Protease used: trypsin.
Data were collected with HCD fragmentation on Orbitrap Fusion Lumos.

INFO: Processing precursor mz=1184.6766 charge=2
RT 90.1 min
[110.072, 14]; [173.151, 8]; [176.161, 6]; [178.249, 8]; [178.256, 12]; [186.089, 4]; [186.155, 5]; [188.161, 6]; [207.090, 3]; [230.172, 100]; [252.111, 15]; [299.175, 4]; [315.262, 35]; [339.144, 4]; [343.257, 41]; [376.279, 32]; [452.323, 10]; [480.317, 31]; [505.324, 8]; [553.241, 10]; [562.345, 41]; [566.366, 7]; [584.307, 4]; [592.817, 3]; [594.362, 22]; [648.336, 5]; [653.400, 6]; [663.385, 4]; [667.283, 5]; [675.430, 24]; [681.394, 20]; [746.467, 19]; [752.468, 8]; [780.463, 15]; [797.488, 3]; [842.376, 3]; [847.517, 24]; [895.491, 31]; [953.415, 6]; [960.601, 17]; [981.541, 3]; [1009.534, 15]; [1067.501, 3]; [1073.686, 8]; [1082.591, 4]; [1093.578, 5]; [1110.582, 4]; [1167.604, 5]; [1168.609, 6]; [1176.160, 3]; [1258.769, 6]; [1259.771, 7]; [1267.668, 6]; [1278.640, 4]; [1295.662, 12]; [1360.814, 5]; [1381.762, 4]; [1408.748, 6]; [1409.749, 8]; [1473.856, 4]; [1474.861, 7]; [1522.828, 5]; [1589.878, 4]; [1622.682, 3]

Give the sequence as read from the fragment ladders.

Precursor m/z = 1184.6766, charge = 2+, neutral mass = 2367.339 Da.

y ladder, starting at 19.018 for water plus a proton, read from the C-terminus:
y1 376.279: +357.261 = K(+229.16)
y2 505.324: +129.045 = E
y3 562.345: +57.021 = G
y4 675.430: +113.085 = L/I
y5 746.467: +71.037 = A
y6 847.517: +101.050 = T
y7 960.601: +113.084 = L/I
y8 1073.686: +113.085 = L/I
y10 1258.769: +185.083 = tentatively A + N, or G + Q, order unknown
y12 1473.856: +215.087 = tentatively N + T, or Q + S, order unknown
Subtracting the last y ion from MH+: 894.49 = a gap, not read here

b series, read from the N-terminus, beginning at a proton (1.007):
b1 343.257: +342.250 = L/I with the terminal +229.16
b2 480.317: +137.060 = H
b3 594.362: +114.045 = N
b4 681.394: +87.032 = S
b5 780.463: +99.069 = V
b6 895.491: +115.028 = D
b7 1009.534: +114.043 = N
b8 1110.582: +101.048 = T
b9 1167.604: +57.022 = G
b10 1295.662: +128.058 = Q
b11 1408.748: +113.086 = L/I

Spectrum assigned to (tmt)-IHNSVDNTGQIITALGEK(tmt) (calc. 2367.316 Da). The masses do not tell L from I, so that choice is not read from the ladders.

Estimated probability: 99%
Peak labels: 110.072 (Imm-H), 186.089 (int GQ), 230.172 (intact tag), 252.111 (int HN), 299.175 (int GQI), 315.262 (a1+), 339.144 (int HNS), 343.257 (b1+), 376.279 (y1+), 452.323 (a2+), 480.317 (b2+), 505.324 (y2+), 562.345 (y3+), 566.366 (a3+), 584.307 (b9++), 594.362 (b3+), 648.336 (b10++), 653.400 (a4+), 663.385 (b4-H2O+), 675.430 (y4+), 681.394 (b4+), 746.467 (y5+), 752.468 (a5+), 780.463 (b5+), 847.517 (y6+), 895.491 (b6+), 960.601 (y7+), 981.541 (a7+), 1009.534 (b7+), 1073.686 (y8+), 1082.591 (a8+), 1110.582 (b8+), 1167.604 (b9+), 1168.609 (b9+ M+1), 1176.160 (parent-NH3++), 1258.769 (y10+), 1259.771 (y10+ M+1), 1267.668 (a10+), 1278.640 (b10-NH3+), 1295.662 (b10+), 1408.748 (b11+), 1409.749 (b11+ M+1), 1473.856 (y12+), 1474.861 (y12+ M+1)